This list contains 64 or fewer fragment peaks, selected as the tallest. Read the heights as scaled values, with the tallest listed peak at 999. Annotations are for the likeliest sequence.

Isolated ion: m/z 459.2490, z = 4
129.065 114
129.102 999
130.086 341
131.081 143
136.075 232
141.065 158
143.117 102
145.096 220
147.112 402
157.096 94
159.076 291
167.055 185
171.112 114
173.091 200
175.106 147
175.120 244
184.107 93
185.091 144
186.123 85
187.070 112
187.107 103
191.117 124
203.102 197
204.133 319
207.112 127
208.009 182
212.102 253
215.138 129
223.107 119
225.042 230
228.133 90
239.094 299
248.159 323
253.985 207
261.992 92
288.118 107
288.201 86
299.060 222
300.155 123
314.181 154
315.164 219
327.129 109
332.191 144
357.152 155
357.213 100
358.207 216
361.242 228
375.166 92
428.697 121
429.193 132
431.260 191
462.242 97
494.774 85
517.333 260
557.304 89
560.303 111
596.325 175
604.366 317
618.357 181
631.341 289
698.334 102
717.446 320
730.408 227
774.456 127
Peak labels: 147.112 is y1, 204.133 is y2, 332.191 is y3, 431.260 is y4, 560.303 is y5, 631.341 is y6, 730.408 is y7, 596.325 is y12^2, 129.065 is b2, 129.102 is y1-H2O, 130.086 is y1-NH3, 186.123 is y2-H2O, 187.107 is y2-NH3, 314.181 is y3-H2O, 315.164 is y3-NH3, 212.102 is b3-H2O, 288.118 is internal-TAD, 300.155 is internal-VAE, 462.242 is internal-PGHGI
Sequence: AGTADVKPGHGIVAEVQGK
Conf.: 99%
Precursor error: -4.1 ppm; Bonds covered: 9 of 18; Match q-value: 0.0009; Protein match: Dioxygenase, ferredoxin subunit (NITMOv2_2064, A0A0K2GC00); Observed mass: 1832.967 Da; Specificity: one end was not made by the enzyme; Residues whose order the peaks leave open: A1-G2, T3-K7, P8-I12

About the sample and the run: The analysed material came from Nitrospira moscoviensis. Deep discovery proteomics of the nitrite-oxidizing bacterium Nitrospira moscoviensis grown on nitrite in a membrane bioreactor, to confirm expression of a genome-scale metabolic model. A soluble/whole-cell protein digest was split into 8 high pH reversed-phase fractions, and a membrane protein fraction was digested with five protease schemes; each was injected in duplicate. Conditions of this sample: run type: fraction series; strain: M-1; genome: NZ_CP011801.1; material: cells; medium: NOB mineral salts medium with nitrite; setting: membrane bioreactor, steady state; extract: soluble protein fraction, high pH reversed-phase fractionated; fraction: high pH fraction 3. Protein cleavage by trypsin. The spectra were recorded on Q Exactive.